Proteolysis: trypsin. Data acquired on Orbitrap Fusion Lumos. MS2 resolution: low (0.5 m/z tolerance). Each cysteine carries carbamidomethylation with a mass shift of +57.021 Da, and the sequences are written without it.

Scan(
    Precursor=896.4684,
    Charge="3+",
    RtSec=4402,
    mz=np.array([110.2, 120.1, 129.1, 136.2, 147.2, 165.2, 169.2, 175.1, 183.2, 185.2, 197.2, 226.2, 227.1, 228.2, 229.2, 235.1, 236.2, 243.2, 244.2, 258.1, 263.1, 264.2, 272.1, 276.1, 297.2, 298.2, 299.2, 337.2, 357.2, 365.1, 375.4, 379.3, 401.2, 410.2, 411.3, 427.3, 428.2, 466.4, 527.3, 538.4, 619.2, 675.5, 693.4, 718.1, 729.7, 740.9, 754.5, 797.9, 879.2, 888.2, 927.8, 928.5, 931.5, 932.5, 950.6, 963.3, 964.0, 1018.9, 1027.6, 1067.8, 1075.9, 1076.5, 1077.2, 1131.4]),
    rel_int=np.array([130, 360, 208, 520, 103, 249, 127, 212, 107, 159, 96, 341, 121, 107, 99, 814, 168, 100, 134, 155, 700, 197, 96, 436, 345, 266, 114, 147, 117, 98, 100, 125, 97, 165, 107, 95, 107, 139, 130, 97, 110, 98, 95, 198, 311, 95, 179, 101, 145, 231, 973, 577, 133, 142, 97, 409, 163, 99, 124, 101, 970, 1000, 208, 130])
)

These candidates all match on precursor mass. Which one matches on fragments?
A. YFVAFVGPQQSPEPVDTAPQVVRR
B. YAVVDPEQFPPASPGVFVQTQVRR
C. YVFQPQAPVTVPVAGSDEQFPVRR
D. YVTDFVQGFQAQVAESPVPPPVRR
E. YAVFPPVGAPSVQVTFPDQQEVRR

C: YVFQPQAPVTVPVAGSDEQFPVRR.

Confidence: almost certain
Peak assignments: 120.1 Imm-F, 136.2 Imm-Y, 175.1 y1, 235.1 a2, 263.1 b2, 410.2 b3, 466.4 y7 2+ or b8 2+, 527.3 y4, 538.4 b4, 729.7 y13 2+, 879.2 y16 2+ or b17 2+, 927.8 y17 2+, 931.5 y7 or b8, 963.3 y18 2+, 1075.9 y20 2+, 1131.4 b10 or y21-NH3 2+